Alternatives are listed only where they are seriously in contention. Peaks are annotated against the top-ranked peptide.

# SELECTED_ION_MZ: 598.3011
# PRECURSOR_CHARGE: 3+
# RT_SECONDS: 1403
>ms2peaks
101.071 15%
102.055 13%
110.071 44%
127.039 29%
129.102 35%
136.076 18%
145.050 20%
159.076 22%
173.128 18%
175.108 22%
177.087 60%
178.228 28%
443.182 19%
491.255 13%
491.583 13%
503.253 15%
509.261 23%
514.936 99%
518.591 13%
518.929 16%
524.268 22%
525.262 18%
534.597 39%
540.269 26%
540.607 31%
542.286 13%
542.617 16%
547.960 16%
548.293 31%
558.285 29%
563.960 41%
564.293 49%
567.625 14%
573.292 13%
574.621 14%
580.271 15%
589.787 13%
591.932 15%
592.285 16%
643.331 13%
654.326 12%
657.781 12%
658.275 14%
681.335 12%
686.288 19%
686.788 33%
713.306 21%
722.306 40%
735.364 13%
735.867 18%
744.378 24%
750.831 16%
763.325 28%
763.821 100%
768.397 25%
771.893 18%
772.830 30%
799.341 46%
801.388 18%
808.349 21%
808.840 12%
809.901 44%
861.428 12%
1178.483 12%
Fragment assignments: 175.108 = y2; 768.397 = y14++; 861.428 = y16++; 574.621 = y16+++; 558.285 = b6; 744.378 = b14++; 809.901 = b15++; 735.364 = b14-H2O++; 735.867 = b14-NH3++; 801.388 = b15-NH3++; 101.071 = a2; 102.055 = imm E
Potential peptides:
#1 AGETKARTEEKTGQMVG - 90%
Modifications: none
Molecular formula: C72H125N23O28S
Monoisotopic mass: 1791.8785 Da
Cleavages seen: 5 of 16
Precursor neutral mass: 1791.881 Da

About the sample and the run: The study's record names Hordeum vulgare subsp. vulgare and Komagataella phaffii. The study characterises the cleavage specificity of recombinant barley endoprotease B, secreted by Komagataella phaffii, in four brewing matrices (raw barley, malt, wort and beer). Matrix extracts were incubated in triplicate with the enzyme or with water as a reference. Released peptides were analysed by peptidomics to derive cleavage motifs and gluten peptide hydrolysis. The peptides went into the measurement without being digested by a protease. The fragmentation method was HCD, and the measurements were made on Orbitrap Fusion Lumos.